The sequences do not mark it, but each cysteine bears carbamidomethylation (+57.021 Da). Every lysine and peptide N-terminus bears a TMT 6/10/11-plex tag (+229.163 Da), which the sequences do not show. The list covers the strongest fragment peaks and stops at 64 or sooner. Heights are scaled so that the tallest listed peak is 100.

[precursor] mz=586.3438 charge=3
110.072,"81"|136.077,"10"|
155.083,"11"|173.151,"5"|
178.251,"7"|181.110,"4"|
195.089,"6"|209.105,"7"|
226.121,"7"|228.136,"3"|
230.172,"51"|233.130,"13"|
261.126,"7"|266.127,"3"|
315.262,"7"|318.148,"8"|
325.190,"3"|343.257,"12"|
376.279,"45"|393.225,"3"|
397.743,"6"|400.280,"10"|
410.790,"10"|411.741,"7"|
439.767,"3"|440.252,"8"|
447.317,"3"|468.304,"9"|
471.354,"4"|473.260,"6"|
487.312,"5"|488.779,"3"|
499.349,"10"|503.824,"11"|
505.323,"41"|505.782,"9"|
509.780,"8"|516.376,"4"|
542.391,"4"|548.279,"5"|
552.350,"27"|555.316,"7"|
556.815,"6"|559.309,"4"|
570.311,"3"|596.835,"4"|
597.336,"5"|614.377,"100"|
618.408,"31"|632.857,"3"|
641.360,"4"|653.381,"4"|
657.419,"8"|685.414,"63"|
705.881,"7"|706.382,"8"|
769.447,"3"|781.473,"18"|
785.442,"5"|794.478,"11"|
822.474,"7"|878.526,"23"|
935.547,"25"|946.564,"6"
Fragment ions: 376.279: y1 +K, 505.323: y2 +E, 618.408: y3 +L, 781.473: y4 +Y, 878.526: y5 +P, 439.767: y5++, 935.547: y6 +G, 343.257: b1 +I, 400.280: b2 +G, 499.349: b3 +V, 614.377: b4 +D, 685.414: b5 +A, 822.474: b6 +H, 411.741: b6++, 440.252: b7++ +G, 488.779: b8++ +P, 570.311: b9++ +Y, 487.312: y2-H2O, 315.262: a1, 471.354: a3, 657.419: a5, 794.478: a6, 155.083: GP internal, 181.110: AH-CO internal, 195.089: HG internal, 209.105: AH internal, 233.130: PY-CO internal, 261.126: PY internal, 266.127: AHG internal, 318.148: GPY internal, 110.072: imm. H, 136.077: imm. Y, 230.172: cleaved tag
Leading candidate: IGVDAHGPYLEK 99%
Modified residues: only the fixed ones
Precursor mass error: +9.7 ppm
Cleavages seen: 11 of 11
Protein match: Methyltransferase type 11 domain-containing protein (Dhaf_0890, B8FX67)

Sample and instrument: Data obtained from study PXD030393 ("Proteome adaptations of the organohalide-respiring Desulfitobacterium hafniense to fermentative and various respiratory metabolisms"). Organism: Desulfitobacterium hafniense DCB-2. Digest: trypsin. Spectra were recorded on Orbitrap Fusion Lumos using HCD fragmentation.